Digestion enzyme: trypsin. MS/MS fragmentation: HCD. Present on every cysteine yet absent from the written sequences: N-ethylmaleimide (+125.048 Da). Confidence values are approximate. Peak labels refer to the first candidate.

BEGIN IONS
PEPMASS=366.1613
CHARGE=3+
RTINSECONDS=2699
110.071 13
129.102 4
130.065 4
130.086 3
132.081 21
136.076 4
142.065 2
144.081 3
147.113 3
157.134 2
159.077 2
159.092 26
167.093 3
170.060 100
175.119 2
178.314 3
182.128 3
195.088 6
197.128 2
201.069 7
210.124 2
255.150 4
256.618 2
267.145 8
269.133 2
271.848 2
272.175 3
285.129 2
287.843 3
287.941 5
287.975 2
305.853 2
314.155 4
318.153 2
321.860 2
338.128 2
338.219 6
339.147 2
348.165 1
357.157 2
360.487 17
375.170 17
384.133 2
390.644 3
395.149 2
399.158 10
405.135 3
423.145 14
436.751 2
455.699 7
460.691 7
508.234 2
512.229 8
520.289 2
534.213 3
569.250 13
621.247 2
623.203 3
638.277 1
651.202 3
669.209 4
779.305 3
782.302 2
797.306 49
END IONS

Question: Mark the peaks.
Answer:
- 147.113: y1 +K
- 375.170: y2 +C
- 512.229: y3 +H
- 256.618: y3++
- 569.250: y4 +G
- 285.129: y4++
- 797.306: y5 +C
- 399.158: y5++
- 455.699: y6++ +I
- 129.102: y1-H2O
- 130.086: y1-NH3
- 357.157: y2-H2O
- 390.644: y5-NH3++
- 272.175: a2
- 360.487: precursor-NH3+++
- 423.145: int. CGH
- 651.202: int. CGHC
- 110.071: immonium H
- 159.092: immonium W

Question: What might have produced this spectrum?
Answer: WICGHCK
Confidence: 99%

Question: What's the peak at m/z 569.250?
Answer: The peak at m/z 569.250 belongs to y4, i.e. the last 4 residues (GHCK), charge 1+.